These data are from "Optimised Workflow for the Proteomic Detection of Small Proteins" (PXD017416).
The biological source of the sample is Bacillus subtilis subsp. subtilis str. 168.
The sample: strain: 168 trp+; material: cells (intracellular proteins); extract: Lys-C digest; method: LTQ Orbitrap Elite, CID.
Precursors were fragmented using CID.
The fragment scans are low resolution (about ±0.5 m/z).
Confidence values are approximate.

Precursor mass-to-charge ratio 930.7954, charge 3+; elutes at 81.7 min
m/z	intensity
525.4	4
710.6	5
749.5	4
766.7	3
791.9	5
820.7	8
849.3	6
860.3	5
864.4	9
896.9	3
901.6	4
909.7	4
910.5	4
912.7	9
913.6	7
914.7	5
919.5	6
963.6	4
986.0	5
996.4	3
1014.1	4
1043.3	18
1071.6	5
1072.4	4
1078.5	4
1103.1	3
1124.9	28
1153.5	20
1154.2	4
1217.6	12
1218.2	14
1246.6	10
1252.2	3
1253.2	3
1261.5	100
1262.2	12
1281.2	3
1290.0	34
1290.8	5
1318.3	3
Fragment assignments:
- y13^2, 710.6
- y7, 749.5
- y14^2, 791.9
- y8, 864.4
- y9, 963.6
- y19^2, 1043.3
- y20^2, 1124.9
- y21^2, 1217.6
- y22^2, 1261.5
Candidate: (+57.02)-VISWYDNESGYSNRVVDLAAYIAK
Reliability: 60%
Alternatives: VISWYDNE(+57.02)SGYSNRVVDLAAYIAK (confidence 5%)